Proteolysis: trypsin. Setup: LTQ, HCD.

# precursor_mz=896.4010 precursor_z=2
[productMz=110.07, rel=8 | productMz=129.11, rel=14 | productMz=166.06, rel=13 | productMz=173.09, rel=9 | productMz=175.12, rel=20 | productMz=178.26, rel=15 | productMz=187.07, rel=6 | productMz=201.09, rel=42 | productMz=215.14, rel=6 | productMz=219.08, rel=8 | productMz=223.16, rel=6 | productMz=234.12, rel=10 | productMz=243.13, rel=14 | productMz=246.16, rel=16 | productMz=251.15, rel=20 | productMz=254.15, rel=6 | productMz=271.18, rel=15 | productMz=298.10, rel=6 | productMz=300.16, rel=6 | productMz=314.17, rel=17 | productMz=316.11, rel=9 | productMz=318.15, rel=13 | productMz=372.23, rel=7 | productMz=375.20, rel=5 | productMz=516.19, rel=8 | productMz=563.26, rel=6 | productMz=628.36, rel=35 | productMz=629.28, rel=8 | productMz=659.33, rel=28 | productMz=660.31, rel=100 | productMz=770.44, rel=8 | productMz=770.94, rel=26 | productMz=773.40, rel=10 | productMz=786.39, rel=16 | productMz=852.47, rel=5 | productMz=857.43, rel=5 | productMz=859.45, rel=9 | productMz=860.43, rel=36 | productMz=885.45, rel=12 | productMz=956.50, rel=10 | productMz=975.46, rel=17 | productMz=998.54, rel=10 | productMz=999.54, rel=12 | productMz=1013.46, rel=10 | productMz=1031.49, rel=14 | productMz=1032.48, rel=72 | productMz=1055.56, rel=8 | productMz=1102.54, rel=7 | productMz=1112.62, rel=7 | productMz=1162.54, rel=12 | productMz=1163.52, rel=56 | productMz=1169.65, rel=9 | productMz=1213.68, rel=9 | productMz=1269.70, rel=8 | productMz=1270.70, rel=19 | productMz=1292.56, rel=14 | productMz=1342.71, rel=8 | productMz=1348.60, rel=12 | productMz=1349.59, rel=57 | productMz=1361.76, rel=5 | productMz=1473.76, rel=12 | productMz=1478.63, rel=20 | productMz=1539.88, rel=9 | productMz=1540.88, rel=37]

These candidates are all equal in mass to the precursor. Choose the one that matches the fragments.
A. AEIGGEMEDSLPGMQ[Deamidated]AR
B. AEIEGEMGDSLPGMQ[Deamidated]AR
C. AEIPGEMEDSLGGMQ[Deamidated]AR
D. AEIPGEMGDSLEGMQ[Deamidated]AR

Pick B, AEIEGEMGDSLPGMQ[Deamidated]AR. b and y ion matches: 11 for A, 16 for B, 7 for C and 7 for D.

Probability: 99%
Fragment assignments:
| m/z | ion |
|---|---|
| 173.09 | a(2) |
| 175.12 | y(1) |
| 187.07 | int. EG |
| 201.09 | b(2) |
| 215.14 | int. EI-CO |
| 243.13 | int. EI |
| 246.16 | y(2) |
| 298.10 | int. EGE-H2O |
| 300.16 | int. IEG |
| 314.17 | b(3) |
| 316.11 | int. EGE |
| 375.20 | y(3) |
| 563.26 | y(5) |
| 629.28 | b(6) |
| 660.31 | y(6) |
| 773.40 | y(7) |
| 860.43 | y(8) |
| 975.46 | y(9) |
| 1032.48 | y(10) |
| 1163.52 | y(11) |
| 1292.56 | y(12) |
| 1349.59 | y(13) |
| 1478.63 | y(14) |